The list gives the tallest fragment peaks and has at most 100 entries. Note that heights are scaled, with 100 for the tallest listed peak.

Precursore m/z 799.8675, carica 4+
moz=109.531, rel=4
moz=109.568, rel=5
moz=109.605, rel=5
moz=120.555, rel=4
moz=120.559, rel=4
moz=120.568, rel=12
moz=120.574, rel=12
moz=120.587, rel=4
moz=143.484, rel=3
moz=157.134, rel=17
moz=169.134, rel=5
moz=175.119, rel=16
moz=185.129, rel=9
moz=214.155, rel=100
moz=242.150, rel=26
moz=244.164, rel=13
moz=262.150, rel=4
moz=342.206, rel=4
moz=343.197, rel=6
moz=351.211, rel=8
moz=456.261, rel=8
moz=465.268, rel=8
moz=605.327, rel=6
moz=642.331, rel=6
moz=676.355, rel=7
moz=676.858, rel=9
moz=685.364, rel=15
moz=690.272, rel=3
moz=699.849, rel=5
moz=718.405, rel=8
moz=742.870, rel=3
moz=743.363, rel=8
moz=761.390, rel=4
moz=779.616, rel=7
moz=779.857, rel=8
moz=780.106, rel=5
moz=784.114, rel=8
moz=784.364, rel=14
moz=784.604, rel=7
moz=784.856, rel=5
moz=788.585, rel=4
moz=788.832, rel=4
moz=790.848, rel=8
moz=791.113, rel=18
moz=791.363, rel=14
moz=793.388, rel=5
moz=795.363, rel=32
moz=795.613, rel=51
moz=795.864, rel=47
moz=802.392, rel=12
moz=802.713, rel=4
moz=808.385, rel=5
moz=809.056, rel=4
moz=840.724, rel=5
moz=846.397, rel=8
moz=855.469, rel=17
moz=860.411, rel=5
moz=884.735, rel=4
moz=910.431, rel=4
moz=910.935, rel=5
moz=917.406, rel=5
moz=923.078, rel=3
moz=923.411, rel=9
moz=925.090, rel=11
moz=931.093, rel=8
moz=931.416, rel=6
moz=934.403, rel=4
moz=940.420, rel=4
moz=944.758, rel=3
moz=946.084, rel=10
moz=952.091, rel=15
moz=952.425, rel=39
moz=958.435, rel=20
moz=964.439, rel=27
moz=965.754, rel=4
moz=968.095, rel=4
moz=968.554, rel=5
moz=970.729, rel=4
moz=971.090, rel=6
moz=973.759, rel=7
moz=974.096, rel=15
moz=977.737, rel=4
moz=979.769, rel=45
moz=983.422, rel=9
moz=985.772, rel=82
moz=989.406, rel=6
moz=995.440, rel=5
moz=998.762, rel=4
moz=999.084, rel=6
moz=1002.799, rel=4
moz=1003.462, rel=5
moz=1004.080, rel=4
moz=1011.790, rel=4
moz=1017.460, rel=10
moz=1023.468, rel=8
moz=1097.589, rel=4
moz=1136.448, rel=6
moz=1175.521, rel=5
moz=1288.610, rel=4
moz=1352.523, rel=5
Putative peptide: [Carbamidomethyl]-ALTSDDDRPYADTDSM[Oxidation]PEVDLDVDRRR
ID confidence: more likely than not, 80%
Other candidates: none in contention
Precursor neutral mass: 3195.441 Da
Fragment annotation:
- y1, 175.119
- a2, 214.155
- b2, 242.150
- y3++, 244.164
- y5-H2O++, 342.206
- b3, 343.197
- y5++, 351.211
- y7-H2O++, 456.261
- y7++, 465.268
- y11-H2O++, 676.355
- y11-H2O++ isotope, 676.858
- y11++, 685.364
- b14-NH3++, 788.832
- y13-H2O++, 793.388
- parent-H2O++++, 795.363
- parent-NH3++++, 795.613
- parent-NH3++++ isotope, 795.864
- y13++, 802.392
- y21+++, 846.397
- y22+++, 884.735
- y15++, 910.431
- y15++ isotope, 910.935
- y23+++, 923.078
- y23+++ isotope, 923.411
- b8, 931.416
- y24+++, 952.091
- y24+++ isotope, 952.425
- y25+++, 985.772
- y17++, 1003.462
- y26+++, 1023.468

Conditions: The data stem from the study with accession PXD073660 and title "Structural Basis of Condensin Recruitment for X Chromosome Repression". organism=Caenorhabditis elegans. Sample details: treatment: BS3 cross-linking; dose: 0.5 mM BS3; extract: in-gel trypsin digest of cross-linked bands. The protease here was trypsin. The instrument used was Orbitrap Ascend.